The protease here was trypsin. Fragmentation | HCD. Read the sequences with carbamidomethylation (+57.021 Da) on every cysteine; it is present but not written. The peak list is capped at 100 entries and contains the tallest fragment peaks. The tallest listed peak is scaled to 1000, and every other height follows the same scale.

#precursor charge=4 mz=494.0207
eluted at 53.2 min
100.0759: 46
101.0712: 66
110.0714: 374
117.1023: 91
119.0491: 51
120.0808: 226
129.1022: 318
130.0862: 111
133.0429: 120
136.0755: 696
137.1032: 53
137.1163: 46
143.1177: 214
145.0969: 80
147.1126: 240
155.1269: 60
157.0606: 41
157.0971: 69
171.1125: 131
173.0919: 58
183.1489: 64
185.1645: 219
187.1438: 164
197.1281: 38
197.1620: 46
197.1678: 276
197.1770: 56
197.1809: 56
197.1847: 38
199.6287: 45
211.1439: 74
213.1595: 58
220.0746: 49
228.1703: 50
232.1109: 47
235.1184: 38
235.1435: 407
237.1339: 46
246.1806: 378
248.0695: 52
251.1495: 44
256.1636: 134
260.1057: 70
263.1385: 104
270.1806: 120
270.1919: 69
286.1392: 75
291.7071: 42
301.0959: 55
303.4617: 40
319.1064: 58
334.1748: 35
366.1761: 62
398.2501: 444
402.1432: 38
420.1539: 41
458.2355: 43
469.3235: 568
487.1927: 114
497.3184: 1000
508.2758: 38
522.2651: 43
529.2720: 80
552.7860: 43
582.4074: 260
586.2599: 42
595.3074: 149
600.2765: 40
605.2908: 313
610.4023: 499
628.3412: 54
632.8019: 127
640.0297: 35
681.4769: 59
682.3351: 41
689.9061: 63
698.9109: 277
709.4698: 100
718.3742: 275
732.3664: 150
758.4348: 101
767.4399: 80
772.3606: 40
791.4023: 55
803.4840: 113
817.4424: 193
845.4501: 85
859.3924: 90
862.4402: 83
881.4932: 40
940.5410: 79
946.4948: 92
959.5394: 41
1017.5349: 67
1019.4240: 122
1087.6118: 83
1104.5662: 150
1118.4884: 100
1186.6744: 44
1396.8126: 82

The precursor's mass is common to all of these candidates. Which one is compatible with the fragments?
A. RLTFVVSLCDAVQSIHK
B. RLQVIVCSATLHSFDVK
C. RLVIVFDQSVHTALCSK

B (RLQVIVCSATLHSFDVK).

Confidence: 99%
Ion assignments: 497.3184 (b(4)), 469.3235 (a(4)), 610.4023 (b(5)), 398.2501 (b(3)), 246.1806 (y(2)), 110.0714 (imm(H)), 129.1022 (y(1)-H2O), 582.4074 (a(5)), 147.1126 (y(1)), 120.0808 (imm(F)), 732.3664 (y(6)), 1104.5662 (y(10)), 595.3074 (y(5)), 632.8019 (y(11) 2+), 133.0429 (imm(C(cam))), 487.1927 (int. HSFD), 130.0862 (y(1)-NH3), 709.4698 (b(6)), 946.4948 (y(8)), 845.4501 (y(7)), 270.1919 (b(2)), 1017.5349 (y(9)), 101.0712 (imm(Q)), 681.4769 (a(6)), 319.1064 (int. CSA), 301.0959 (int. CSA-H2O), 228.1703 (y(2)-H2O), 199.6287 (b(3) 2+), 552.7860 (y(10) 2+), 682.3351 (y(12) 2+), 420.1539 (int. CSAT), 508.2758 (y(4))